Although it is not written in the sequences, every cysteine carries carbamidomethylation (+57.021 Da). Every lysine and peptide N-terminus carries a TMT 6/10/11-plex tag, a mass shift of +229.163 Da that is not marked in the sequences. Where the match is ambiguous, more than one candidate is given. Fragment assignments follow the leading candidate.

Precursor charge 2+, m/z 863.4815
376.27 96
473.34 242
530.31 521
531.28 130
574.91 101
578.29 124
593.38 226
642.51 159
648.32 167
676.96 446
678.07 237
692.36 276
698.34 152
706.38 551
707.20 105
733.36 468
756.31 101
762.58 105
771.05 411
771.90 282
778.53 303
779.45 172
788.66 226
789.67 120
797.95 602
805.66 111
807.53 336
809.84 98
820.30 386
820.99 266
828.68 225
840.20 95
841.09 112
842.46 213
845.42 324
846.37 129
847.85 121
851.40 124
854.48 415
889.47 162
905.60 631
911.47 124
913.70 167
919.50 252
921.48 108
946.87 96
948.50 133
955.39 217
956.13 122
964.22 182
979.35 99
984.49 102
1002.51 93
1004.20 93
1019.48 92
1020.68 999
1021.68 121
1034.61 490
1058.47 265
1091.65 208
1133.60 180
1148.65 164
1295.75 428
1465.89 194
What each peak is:
- y5, 578.29
- y7, 692.36
- y10, 919.50
- y11, 1020.68
- y12, 1133.60
- b3, 593.38
- b4, 706.38
- b5, 807.53
- b7, 921.48
- b8, 1034.61
- b9, 1091.65
- b10, 1148.65
- b11, 1295.75
- b13, 1465.89
- y11-H2O, 1002.51
- p-H2O²⁺, 854.48
- b4 M+1, 707.20
- y11 M+1, 1021.68
What it could be:
1. SYIITGGLGGFGLEL (99%)
Molecular formula: C78[13C]4H129N16[15N]O23; Monoisotopic mass: 1724.9552 Da; Intensity explained: 35%; Backbone bonds with an ion: 9 of 14; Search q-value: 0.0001; From protein: Fatty acid synthase (Fasn, P12785); Position in protein: 1880-1894; Taxon: Rattus norvegicus; Residues whose order the peaks leave open: S1-I3, G12-L13, E14-L15

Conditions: The sample comes from Rattus norvegicus. Sample conditions: strain: Han Wistar (RjHan:WI); time: 12 weeks on diet; diet: CDAA and CSAA animals mixed in one TMT plex. The digestion used trypsin. Instrument used: Orbitrap Fusion Lumos. Fragmentation used: CID. Fragment tolerance: 0.5 m/z.